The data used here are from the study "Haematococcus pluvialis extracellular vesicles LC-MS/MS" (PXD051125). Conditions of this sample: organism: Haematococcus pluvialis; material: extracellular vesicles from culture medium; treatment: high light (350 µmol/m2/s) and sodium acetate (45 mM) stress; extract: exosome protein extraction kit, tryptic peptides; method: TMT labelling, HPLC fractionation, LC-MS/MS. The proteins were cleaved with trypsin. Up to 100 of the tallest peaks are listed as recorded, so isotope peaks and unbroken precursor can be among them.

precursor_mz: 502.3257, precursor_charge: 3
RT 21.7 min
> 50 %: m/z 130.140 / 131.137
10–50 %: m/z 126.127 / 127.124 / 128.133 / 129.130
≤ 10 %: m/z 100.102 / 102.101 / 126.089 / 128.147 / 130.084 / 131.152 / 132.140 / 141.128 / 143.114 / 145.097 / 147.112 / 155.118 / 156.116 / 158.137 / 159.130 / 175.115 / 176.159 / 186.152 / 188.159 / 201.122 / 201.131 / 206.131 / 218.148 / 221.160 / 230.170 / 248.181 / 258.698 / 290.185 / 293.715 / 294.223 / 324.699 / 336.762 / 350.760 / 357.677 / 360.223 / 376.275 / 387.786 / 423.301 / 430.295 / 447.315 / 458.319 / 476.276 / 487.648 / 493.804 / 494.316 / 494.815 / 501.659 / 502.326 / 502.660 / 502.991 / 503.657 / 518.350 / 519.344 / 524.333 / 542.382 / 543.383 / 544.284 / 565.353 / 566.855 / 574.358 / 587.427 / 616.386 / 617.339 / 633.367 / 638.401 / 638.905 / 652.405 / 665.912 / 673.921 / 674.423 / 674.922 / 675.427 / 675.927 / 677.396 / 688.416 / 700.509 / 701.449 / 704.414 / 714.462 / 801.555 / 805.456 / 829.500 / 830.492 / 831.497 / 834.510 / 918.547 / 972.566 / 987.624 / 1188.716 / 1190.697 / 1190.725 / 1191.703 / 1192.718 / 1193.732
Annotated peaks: 376.28 (y1), 447.32 (y2), 518.35 (y3), 633.37 (y4), 704.41 (y5), 805.46 (y6), 918.55 (y7), 587.43 (b1), 700.51 (b2), 350.76 (b2^2), 801.56 (b3), 987.62 (b5), 494.32 (b5^2), 565.35 (b7^2), 502.33 (p^3), 230.17 (cleaved tag), 126.13 (tag reporter), 127.12 (tag reporter), 128.13 (tag reporter), 129.13 (tag reporter), 130.14 (tag reporter), 131.14 (tag reporter), 131.15 (tag reporter), 132.14 (tag reporter isotope), 494.82 (b5^2 isotope), 502.66 (p^3 isotope), 502.99 (p^3 2nd isotope)
Interpretation: [TMT6plex]-K[TMT6plex]LTADAAK[TMT6plex]
Estimated probability: 0.99
Other possibilities: none
Mods: a TMT 6/10/11-plex tag on the N-terminus, a TMT 6/10/11-plex tag on K1 and a TMT 6/10/11-plex tag on K8
Theoretical neutral mass: 1503.9593 Da
Mass error: -2.7 ppm
Explained intensity: 80%
Backbone bonds with an ion: 7 of 7
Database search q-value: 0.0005